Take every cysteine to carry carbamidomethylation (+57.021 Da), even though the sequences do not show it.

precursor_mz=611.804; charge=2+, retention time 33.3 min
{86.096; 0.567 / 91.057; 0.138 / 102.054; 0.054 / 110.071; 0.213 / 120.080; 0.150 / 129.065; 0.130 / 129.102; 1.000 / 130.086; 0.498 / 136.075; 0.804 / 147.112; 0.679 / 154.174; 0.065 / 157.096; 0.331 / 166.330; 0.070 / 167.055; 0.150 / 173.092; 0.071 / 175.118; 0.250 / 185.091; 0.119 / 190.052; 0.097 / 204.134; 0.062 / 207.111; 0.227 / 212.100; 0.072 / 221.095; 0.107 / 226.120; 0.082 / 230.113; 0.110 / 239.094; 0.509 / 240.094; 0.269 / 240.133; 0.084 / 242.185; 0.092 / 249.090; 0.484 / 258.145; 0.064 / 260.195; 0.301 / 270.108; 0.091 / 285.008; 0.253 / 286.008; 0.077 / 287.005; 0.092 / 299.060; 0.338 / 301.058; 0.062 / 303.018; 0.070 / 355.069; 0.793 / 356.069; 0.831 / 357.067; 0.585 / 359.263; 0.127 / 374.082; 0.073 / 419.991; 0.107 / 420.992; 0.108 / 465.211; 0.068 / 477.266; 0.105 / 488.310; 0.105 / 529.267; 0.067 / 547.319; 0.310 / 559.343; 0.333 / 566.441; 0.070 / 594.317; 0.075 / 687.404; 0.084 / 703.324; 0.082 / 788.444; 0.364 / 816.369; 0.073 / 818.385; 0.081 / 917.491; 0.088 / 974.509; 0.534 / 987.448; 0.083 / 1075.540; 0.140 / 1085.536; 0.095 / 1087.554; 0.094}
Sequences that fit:
  M(+15.99)TGETQAEVLK - 0.99
Cleavages seen: 9 of 10; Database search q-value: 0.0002; Species: Mytilus edulis; Order taken from the database: M1-T2
Fragment assignments: 147.112 (y1), 260.195 (y2), 359.263 (y3), 488.310 (y4), 559.343 (y5), 687.404 (y6), 788.444 (y7), 917.491 (y8), 974.509 (y9), 249.090 (b2), 129.102 (y1-18), 130.086 (y1-17), 242.185 (y2-18), 185.091 (b2-64), 221.095 (a2), 86.096 (Imm-L/I), 102.054 (Imm-E)

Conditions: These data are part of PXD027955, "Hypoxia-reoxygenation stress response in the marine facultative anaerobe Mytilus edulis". The sample was taken from Mytilus edulis. Sample conditions: material: digestive gland mitochondria; extract: phosphoprotein enrichment; treatment: normoxic control. The protease here was trypsin. Instrument of acquisition: Q Exactive.